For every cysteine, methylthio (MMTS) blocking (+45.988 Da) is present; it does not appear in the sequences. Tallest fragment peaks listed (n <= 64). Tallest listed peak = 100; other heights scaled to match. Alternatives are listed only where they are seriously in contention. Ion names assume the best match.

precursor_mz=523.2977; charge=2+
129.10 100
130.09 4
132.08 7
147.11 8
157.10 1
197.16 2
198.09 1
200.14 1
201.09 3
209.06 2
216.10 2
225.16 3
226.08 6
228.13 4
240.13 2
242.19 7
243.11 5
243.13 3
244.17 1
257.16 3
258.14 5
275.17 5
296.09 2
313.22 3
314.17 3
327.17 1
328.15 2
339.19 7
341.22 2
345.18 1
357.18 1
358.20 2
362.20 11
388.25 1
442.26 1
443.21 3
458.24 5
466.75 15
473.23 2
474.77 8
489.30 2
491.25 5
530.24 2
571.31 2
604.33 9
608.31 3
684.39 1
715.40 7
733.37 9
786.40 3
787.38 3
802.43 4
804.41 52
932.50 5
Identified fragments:
| m/z | ion |
|---|---|
| 147.11 | y1 +K |
| 275.17 | y2 +Q |
| 362.20 | y3 +S |
| 491.25 | y4 +E |
| 604.33 | y5 +L |
| 733.37 | y6 +E |
| 804.41 | y7 +A |
| 932.50 | y8 +K |
| 466.75 | y8(2+) |
| 242.19 | b2 +LK |
| 313.22 | b3 +A |
| 442.26 | b4 +E |
| 684.39 | b6 +LE |
| 129.10 | y1-H2O |
| 130.09 | y1-NH3 |
| 257.16 | y2-H2O |
| 258.14 | y2-NH3 |
| 345.18 | y3-NH3 |
| 473.23 | y4-H2O |
| 786.40 | y7-H2O |
| 787.38 | y7-NH3 |
| 458.24 | y8-NH3(2+) |
| 225.16 | b2-NH3 |
| 198.09 | int SQ-H2O |
| 200.14 | int KA |
| 201.09 | int AE |
| 216.10 | int SQ |
| 243.13 | int EL |
| 314.17 | int AEL |
| 443.21 | int AELE |
Hits:
1) LKAELESQK, 0.99
Modifications: none | Elemental formula: C45H80N12O16 | Theoretical neutral mass: 1044.5815 Da | Mass error: -0.6 ppm | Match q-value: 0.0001 | Order taken from the database: none

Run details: The sample comes from Marchantia polymorpha. The proteins were cleaved with trypsin. Mass spectrometer Orbitrap Exploris 480, fragmentation HCD.